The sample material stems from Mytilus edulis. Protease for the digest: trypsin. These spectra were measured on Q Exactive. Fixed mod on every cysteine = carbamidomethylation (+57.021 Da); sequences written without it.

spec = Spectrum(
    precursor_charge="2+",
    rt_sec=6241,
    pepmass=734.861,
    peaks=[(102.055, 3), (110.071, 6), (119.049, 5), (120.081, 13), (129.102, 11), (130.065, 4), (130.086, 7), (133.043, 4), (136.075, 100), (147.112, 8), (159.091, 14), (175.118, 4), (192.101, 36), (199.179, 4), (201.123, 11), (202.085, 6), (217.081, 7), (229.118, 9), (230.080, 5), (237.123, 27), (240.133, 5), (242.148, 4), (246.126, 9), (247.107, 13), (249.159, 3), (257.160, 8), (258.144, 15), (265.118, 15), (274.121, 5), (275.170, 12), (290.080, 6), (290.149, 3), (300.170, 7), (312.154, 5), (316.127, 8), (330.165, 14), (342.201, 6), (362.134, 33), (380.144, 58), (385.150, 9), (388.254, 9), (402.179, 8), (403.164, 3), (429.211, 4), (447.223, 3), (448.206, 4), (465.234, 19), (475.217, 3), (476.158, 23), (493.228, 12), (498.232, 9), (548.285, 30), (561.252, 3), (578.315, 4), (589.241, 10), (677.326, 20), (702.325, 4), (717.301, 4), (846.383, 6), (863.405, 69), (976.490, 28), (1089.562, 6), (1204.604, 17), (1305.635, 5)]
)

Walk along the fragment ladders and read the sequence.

The precursor appears at m/z 734.861 with charge 2+; its neutral mass is 1467.707 Da.

y-ion ladder, read starting at the C-terminus, from H2O plus a proton (19.018):
y1 147.112: +128.094 = K
y2 275.170: +128.058 = Q
y3 388.254: +113.084 = L/I
y4 548.285: +160.031 = C(+57.02)
y5 677.326: +129.041 = E
y6 863.405: +186.079 = W
y7 976.490: +113.085 = L/I
y9 1204.604: +228.114 = a gap, perhaps D + L/I, or E + V
y10 1305.635: +101.031 = T
From the last y ion up to MH+: 163.08 = Y

b series (read from the N-terminus; start 1.007, a proton):
b2 265.118: +264.111 = a gap, perhaps T + Y
b3 380.144: +115.026 = D
b4 493.228: +113.084 = L/I

The spectrum is assigned to YTDLIWECIQK, calculated mass 1467.707 Da. The masses do not tell L from I, so that choice is not read from the ladders.

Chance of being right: 0.99
Identified fragments: 102.055 = E immonium, 129.102 = y1-H2O, 130.086 = y1-NH3, 133.043 = C(cam) immonium, 136.075 = Y immonium, 147.112 = y1, 159.091 = W immonium, 201.123 = DL-CO internal, 217.081 = TD internal, 229.118 = DL internal, 237.123 = a2, 242.148 = IQ internal, 246.126 = CI-CO internal, 247.107 = b2-H2O, 257.160 = y2-H2O, 258.144 = y2-NH3, 265.118 = b2, 274.121 = CI internal, 275.170 = y2, 290.080 = EC internal, 300.170 = IW internal, 316.127 = WE internal, 330.165 = y5-H2O^2+, 342.201 = DLI internal, 362.134 = b3-H2O, 380.144 = b3, 385.150 = ECI-H2O internal, 388.254 = y3, 402.179 = CIQ internal, 403.164 = ECI internal, 429.211 = IWE internal, 465.234 = a4, 475.217 = b4-H2O, 476.158 = WEC internal, 493.228 = b4, 548.285 = y4, 589.241 = IWEC internal, 677.326 = y5, 846.383 = y6-NH3, 863.405 = y6, 976.490 = y7, 1204.604 = y9, 1305.635 = y10